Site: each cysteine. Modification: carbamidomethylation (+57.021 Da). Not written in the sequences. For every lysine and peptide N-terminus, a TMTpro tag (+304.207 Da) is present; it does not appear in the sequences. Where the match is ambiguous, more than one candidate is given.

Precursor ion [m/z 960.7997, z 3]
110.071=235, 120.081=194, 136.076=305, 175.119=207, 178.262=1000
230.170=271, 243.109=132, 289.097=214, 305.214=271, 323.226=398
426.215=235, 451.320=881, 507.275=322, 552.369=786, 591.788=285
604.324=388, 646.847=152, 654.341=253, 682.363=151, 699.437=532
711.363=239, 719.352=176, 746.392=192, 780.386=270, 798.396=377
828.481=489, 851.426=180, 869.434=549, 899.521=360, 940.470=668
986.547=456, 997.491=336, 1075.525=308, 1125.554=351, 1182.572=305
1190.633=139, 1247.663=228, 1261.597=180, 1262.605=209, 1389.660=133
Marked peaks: 451.320 = y1; 552.369 = y2; 699.437 = y3; 828.481 = y4; 899.521 = y5; 986.547 = y6; 1190.633 = y8; 1247.663 = y9; 507.275 = b2; 654.341 = b3; 711.363 = b4; 798.396 = b5; 869.434 = b6; 940.470 = b7; 997.491 = b8; 1125.554 = b9; 1182.572 = b10; 780.386 = b5-H2O; 851.426 = b6-H2O; 243.109 = internal-GQG; 289.097 = internal-CQ; 120.081 = Imm-F; 136.076 = Imm-Y; 305.214 = cleaved tag
Best match: SDFGSAAGQGYCQGGFSAEFTK 99%
Modifications: only the fixed ones; Calculated monoisotopic mass: 2879.3682 Da; Precursor error: +3.2 ppm; Share of listed intensity explained: 66%; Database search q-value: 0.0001; Protein match: Integrin alpha-5 (Itga5, P11688); Residues: 197-218; Measured neutral mass: 2879.377 Da
Probably mixed in: YTEHSTVGLAQQWDQLDQLGMR, charge 3, m/z 960.81; its peaks: 175.119 = y1; 604.324 = y5; 719.352 = y6; 1075.525 = y9; 1261.597 = y10; 1389.660 = y11

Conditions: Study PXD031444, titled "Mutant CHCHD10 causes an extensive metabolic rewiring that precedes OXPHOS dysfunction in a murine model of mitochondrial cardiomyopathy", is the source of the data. This one is from Mus musculus. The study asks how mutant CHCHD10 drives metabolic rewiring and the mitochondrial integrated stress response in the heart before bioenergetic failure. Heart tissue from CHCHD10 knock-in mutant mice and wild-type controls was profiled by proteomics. Experimental condition: material: heart. Digest: trypsin. Instrument: Orbitrap Fusion Lumos; fragmentation: HCD.